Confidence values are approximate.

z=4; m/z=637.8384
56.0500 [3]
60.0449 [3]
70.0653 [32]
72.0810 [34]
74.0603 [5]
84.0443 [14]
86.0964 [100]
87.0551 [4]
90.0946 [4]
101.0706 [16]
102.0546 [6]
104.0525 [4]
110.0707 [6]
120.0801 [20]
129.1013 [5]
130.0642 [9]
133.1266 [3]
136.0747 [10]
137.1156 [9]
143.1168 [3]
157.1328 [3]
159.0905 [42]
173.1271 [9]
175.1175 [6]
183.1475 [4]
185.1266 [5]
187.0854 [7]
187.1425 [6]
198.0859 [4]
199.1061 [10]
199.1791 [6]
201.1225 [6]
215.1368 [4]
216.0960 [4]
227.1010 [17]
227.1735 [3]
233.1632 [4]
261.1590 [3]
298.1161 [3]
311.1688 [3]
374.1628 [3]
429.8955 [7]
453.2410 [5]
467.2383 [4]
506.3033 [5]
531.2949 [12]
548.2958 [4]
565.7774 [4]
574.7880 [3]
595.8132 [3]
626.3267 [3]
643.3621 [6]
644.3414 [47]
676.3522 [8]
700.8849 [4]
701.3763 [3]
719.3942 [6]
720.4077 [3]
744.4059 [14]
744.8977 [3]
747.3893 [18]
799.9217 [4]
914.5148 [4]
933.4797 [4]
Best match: MRFIQAWQSLPEFGITHFIAR (0.99)
PTMs: none | Elemental formula: C120H178N32O28S | Theoretical neutral mass: 2547.3209 Da | Cleavages seen: 13 of 20 | From protein: Fermitin family homolog 2 (FERMT2, Q96AC1) | Location: 556-576 | Taxon: Homo sapiens | Order not shown by the fragments: M1-I4, Q8-S9, G14-I15, F18-A20
Labelled peaks: y1 = 175.1175, y4 = 506.3033, y5 = 643.3621, y6 = 744.4059, y8 = 914.5148, y9^2 = 531.2949, y10^2 = 595.8132, y11^2 = 644.3414, y11^3 = 429.8955, y12^2 = 700.8849, b4 = 548.2958, b5 = 676.3522, b6 = 747.3893, b7 = 933.4797, b7^2 = 467.2383, b9^2 = 574.7880, y5-NH3 = 626.3267, y14-NH3^2 = 799.9217, b9-H2O^2 = 565.7774, a6 = 719.3942, internal IA-CO = 157.1328, internal SL-CO = 173.1271, internal IA = 185.1266, internal IT-CO = 187.1425, internal QS-H2O = 198.0859, internal PE-CO = 199.1061, internal SL = 201.1225, internal IT = 215.1368, internal QS = 216.0960, internal PE = 227.1010, internal FI-CO = 233.1632, internal FI = 261.1590, immonium S = 60.0449, immonium P = 70.0653, immonium T = 74.0603, immonium E-H2O = 84.0443, immonium L/I = 86.0964, immonium Q = 101.0706, immonium E = 102.0546, immonium M = 104.0525, immonium H = 110.0707, immonium F = 120.0801, immonium W = 159.0905

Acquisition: Species: Homo sapiens. SILAC-labelled U2OS cells treated with proteasome inhibitor or control; subcellular fractionation (cytosol, nucleus, membrane, cytoskeleton, total lysate); protein/peptide fractionation; trypsin digestion; LC-MS/MS on Q Exactive. Recorded for this sample: strain: U2OS; material: cells; method: SILAC labelling, Q Exactive. Protease for the digest: trypsin. The peptide ions were fragmented by HCD.